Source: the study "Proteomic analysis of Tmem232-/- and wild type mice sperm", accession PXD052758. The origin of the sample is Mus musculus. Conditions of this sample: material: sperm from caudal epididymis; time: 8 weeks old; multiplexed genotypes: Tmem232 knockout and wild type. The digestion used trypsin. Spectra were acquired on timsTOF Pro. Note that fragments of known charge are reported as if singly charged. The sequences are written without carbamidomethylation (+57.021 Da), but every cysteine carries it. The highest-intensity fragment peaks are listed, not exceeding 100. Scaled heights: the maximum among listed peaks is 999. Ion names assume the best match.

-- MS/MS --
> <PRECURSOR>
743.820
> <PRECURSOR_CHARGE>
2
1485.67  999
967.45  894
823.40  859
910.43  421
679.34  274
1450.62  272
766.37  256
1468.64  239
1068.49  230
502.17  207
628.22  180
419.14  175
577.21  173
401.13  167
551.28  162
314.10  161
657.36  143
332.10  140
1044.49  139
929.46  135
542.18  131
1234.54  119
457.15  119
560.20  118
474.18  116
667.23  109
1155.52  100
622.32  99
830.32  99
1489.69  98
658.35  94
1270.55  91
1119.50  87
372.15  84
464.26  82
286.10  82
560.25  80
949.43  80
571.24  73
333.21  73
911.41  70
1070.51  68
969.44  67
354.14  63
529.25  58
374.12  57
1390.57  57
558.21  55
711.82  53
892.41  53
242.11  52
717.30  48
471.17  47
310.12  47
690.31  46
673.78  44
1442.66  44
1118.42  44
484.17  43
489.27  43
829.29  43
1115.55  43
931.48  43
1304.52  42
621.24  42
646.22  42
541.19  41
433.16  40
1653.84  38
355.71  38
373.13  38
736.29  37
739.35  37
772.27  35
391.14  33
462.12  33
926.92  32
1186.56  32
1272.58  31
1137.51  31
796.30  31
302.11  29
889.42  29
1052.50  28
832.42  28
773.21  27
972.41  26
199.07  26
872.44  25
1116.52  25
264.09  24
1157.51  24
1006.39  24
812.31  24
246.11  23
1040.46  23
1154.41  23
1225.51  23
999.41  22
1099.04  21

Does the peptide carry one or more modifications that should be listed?
No, none to report.

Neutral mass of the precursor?
The expression (m/z − 1.00728) × 2 evaluates to 1485.625 Da.

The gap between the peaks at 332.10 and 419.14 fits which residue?
The spacing of 87.04 matches serine (S), whose residue mass is 87.03.

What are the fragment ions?
333.21 y3 +VSK | 464.26 y4 +M | 551.28 y5 +S | 622.32 y6 +A | 679.34 y7 +G | 766.37 y8 +S | 823.40 y9 +G | 910.43 y10 +S | 967.45 y11 +G | 1068.49 y12 +T | 1155.52 y13 +S | 1270.55 y14 +D | 332.10 b3 +DTD | 419.14 b4 +S | 577.21 b6 +TG | 1154.41 b13 | 892.41 y10-H2O | 949.43 y11-H2O | 1137.51 y13-H2O | 199.07 b2-H2O | 314.10 b3-H2O | 401.13 b4-H2O | 502.17 b5-H2O | 646.22 b7-H2O | 246.11 int STG

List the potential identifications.
DTDSTGSGSGASMVSK
Estimated confidence: 99%

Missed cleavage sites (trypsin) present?
No, none.

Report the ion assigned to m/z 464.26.
It is y4 at m/z 464.26: the last 4 residues (MVSK), charge 1+.

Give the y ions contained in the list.
y3, y4, y5, y6, y7, y8, y9, y10, y11, y12, y13 and y14.

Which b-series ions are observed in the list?
b3, b4, b6 and b13.